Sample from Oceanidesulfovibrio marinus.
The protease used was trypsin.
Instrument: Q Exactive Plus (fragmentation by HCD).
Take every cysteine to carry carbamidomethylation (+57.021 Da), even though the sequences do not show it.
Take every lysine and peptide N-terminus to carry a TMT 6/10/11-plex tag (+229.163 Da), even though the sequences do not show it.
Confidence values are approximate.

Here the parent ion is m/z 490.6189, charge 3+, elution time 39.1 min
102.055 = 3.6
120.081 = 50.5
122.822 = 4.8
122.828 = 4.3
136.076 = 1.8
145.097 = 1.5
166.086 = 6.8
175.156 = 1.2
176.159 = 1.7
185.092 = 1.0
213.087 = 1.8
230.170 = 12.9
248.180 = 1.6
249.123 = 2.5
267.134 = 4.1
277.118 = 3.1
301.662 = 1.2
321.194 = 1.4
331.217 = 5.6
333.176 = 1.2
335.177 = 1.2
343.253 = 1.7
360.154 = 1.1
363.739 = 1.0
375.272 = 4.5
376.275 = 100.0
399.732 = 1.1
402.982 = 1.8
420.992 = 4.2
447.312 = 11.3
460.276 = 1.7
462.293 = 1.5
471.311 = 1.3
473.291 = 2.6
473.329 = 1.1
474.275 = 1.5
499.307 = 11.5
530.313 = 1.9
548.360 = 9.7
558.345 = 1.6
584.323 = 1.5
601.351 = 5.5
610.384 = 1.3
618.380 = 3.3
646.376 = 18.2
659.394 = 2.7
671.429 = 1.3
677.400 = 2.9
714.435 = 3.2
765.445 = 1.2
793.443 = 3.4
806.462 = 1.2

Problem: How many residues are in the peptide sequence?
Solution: Number of residues: 9.

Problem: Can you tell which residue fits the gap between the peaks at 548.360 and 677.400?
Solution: A gap of 129.040 fits glutamate (E), residue mass 129.043.

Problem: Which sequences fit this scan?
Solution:
1. TPAFFETAK [secure, 99%]

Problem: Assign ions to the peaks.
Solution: 376.275: y1; 447.312: y2; 548.360: y3; 677.400: y4; 331.217: b1; 499.307: b3; 646.376: b4; 793.443: b5; 659.394: y4-H2O; 806.462: y5-H2O; 471.311: a3; 618.380: a4; 765.445: a5; 249.123: int. FE-CO; 277.118: int. FE; 102.055: immonium E; 120.081: immonium F; 230.170: intact tag

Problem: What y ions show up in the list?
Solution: y1, y2, y3 and y4.

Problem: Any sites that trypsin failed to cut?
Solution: None were missed.